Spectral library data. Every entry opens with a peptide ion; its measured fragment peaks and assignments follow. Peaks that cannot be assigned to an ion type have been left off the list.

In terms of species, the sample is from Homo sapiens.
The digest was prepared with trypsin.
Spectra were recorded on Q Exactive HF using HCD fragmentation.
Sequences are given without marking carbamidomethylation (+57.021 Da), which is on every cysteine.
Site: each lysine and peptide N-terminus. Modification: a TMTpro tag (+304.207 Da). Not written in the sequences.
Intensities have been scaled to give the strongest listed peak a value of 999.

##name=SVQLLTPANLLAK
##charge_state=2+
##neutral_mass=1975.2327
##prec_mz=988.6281
[169.097, 43] int(PA)
[228.135, 44] int(VQ)
[283.140, 116] int(PAN)
[305.215, 473] intact tag
[341.220, 43] int(VQL)
[364.253, 50] a1
[392.247, 560] b1
[396.225, 133] int(PANL)
[451.321, 972] y1
[463.321, 136] a2
[473.306, 84] b2-H2O
[491.316, 406] b2
[509.310, 54] int(PANLL)
[522.358, 704] y2
[580.351, 51] int(PANLLA)
[591.382, 88] a3
[619.375, 881] b3
[635.443, 406] y3
[704.465, 194] a4
[732.459, 957] b4
[748.527, 154] y4
[817.550, 110] a5
[845.543, 922] b5
[862.570, 159] y5
[918.597, 132] a6
[928.581, 181] b6-H2O
[933.610, 56] y6
[946.591, 854] b6
[979.624, 54] p-H2O²⁺
[1030.661, 999] y7
[1114.684, 88] b8
[1131.711, 344] y8
[1228.720, 88] b9
[1244.797, 164] y9
[1341.801, 90] b10
[1357.884, 70] y10
[1454.893, 80] b11
[1525.940, 38] b12
P(correct): 99%

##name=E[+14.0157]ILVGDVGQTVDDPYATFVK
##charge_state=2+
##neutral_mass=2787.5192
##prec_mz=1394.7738
[272.124, 37] int(VGD)
[305.215, 149] intact tag
[332.160, 48] int(PYA)
[420.278, 121] a1
[448.273, 779] b1
[451.321, 999] y1
[533.362, 125] a2
[550.390, 417] y2
[561.357, 680] b2
[580.277, 29] int(PYATF)
[646.447, 79] a3
[674.442, 849] b3
[697.458, 315] y3
[745.514, 78] a4
[773.511, 686] b4
[798.508, 335] y4
[830.532, 120] b5
[869.545, 244] y5
[945.560, 601] b6
[1016.639, 33] a7
[1044.627, 259] b7
[1101.655, 69] b8
[1111.653, 61] y7-H2O
[1129.660, 720] y7
[1229.714, 107] b9
[1244.685, 112] y8
[1330.754, 70] b10
[1359.711, 69] y9
[1411.813, 36] b11-H2O
[1429.830, 29] b11
[1458.774, 31] y10
[1544.850, 63] b12
[1559.822, 33] y11
[1560.825, 38] y11 13C
[1641.861, 32] b13-H2O
[1659.878, 191] b13
[1744.910, 52] y13
[1843.980, 33] y14
[1998.021, 31] y16-H2O
[2016.030, 34] y16
P(correct): 90%

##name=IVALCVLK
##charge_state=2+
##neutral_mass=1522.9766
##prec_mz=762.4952
[274.122, 25] int(LC)
[305.215, 518] intact tag
[345.160, 41] int(ALC)
[373.190, 33] int(LCV)
[390.304, 469] a1
[418.299, 999] b1
[444.228, 56] int(VALC)
[451.321, 881] y1
[489.373, 44] a2
[517.368, 533] b2
[560.411, 38] a3
[564.405, 407] y2
[588.405, 519] b3
[663.474, 169] y3
[673.497, 38] a4
[701.490, 330] b4
[823.505, 295] y4
[833.526, 82] a5
[861.520, 300] b5
[932.596, 49] a6
[936.589, 166] y5
[960.590, 276] b6
[1007.627, 198] y6
[1073.677, 166] b7
[1106.695, 222] y7
P(correct): 99%

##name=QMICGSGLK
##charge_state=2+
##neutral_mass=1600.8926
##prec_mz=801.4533
[305.215, 328] intact tag
[405.279, 197] a1
[433.274, 999] b1
[451.320, 781] y1
[536.319, 175] a2
[564.314, 824] b2
[564.400, 148] y2
[621.427, 339] y3
[649.404, 193] a3
[659.388, 27] b3-H2O
[677.399, 611] b3
[708.460, 189] y4
[765.480, 417] y5
[792.454, 42] p-H2O²⁺
[792.950, 79] p-H2O²⁺ 13C
[809.436, 112] a4
[837.430, 290] b4
[894.450, 140] b5
[907.501, 32] y6-H2O
[908.484, 46] y6-NH3
[925.512, 644] y6
[953.491, 70] a6
[963.471, 34] b6-H2O
[981.483, 182] b6
[1020.487, 33] b7-H2O
[1038.500, 211] b7
[1038.597, 186] y7
[1123.591, 93] a8
[1151.589, 249] b8
[1169.633, 300] y8
P(correct): 99%

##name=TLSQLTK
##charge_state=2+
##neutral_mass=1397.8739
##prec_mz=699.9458
[101.071, 52] Imm-Q
[305.215, 519] intact tag
[311.173, 49] int(LSQ-H2O)
[329.182, 57] int(LSQ)
[378.268, 131] a1
[388.252, 88] y4-H2O²⁺
[406.262, 875] b1
[451.320, 999] y1
[491.353, 110] a2
[501.337, 96] b2-H2O
[519.346, 582] b2
[534.357, 64] y2-H2O
[552.368, 924] y2
[578.384, 67] a3
[588.369, 71] b3-H2O
[606.379, 444] b3
[665.453, 529] y3
[690.941, 105] p-H2O²⁺
[706.442, 187] a4
[716.427, 267] b4-H2O
[734.438, 901] b4
[775.498, 47] y4-H2O
[776.489, 79] y4-NH3
[793.511, 219] y4
[819.527, 150] a5
[829.509, 47] b5-H2O
[847.522, 628] b5
[862.533, 51] y5-H2O
[880.543, 472] y5
[920.578, 48] a6
[930.558, 52] b6-H2O
[948.569, 368] b6
[993.628, 259] y6
P(correct): 99%

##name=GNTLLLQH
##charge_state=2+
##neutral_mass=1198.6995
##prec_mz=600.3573
[101.072, 83] Imm-Q
[110.072, 658] Imm-H
[156.077, 999] y1
[199.181, 21] int(LL-CO)
[227.176, 19] int(LL)
[242.151, 31] int(LQ)
[247.145, 16] y4-NH3²⁺
[266.125, 120] y2-H2O
[267.109, 264] y2-NH3
[284.136, 43] y2
[305.215, 130] intact tag
[362.236, 46] b1
[380.193, 14] y3-NH3
[397.220, 46] y3
[448.285, 14] a2
[476.280, 76] b2
[510.303, 20] y4
[549.333, 64] a3
[559.317, 46] b3-H2O
[577.327, 494] b3
[662.416, 147] a4
[672.401, 31] b4-H2O
[690.411, 678] b4
[775.500, 65] a5
[786.468, 18] b5-NH3
[803.496, 528] b5
[888.583, 17] a6
[916.582, 148] b6
[1044.634, 67] b7
P(correct): 99%